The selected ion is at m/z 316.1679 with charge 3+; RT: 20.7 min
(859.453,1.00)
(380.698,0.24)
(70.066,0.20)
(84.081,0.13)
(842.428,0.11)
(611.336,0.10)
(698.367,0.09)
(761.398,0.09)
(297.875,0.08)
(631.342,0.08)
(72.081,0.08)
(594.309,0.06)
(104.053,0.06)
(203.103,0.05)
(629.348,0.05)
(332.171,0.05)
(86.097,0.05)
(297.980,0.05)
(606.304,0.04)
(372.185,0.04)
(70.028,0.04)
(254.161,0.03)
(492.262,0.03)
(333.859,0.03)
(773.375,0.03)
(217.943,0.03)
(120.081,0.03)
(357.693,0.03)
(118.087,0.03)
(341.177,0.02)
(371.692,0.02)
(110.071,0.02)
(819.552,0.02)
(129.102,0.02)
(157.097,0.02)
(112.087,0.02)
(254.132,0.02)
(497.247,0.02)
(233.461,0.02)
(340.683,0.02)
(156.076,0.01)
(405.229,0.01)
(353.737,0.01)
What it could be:
  SPRNSRMV (high, 99%)
Elemental formula: C37H67N15O12S; Error: +0.5 ppm; Intensity explained: 58%; Bonds covered: 6 of 7; Residues the ladder does not order: P2-R3
Labelled peaks: [(118.087, "y(1)"), (405.229, "y(3)"), (492.262, "y(4)"), (606.304, "y(5)"), (859.453, "y(7)"), (698.367, "b(6)"), (842.428, "y(7)-NH3"), (340.683, "b(6)-H2O^2"), (341.177, "b(6)-NH3^2"), (157.097, "a(2)"), (254.161, "internal PR"), (611.336, "internal PRNSR"), (70.066, "Imm-P"), (72.081, "Imm-V"), (104.053, "Imm-M"), (112.087, "Imm-R-NH3")]

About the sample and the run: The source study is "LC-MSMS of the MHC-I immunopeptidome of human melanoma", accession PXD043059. The sample comes from Homo sapiens. Experimental condition: extract: MHC class I immunoprecipitated peptides. Protease: none. Note that the instrument was orbitrap.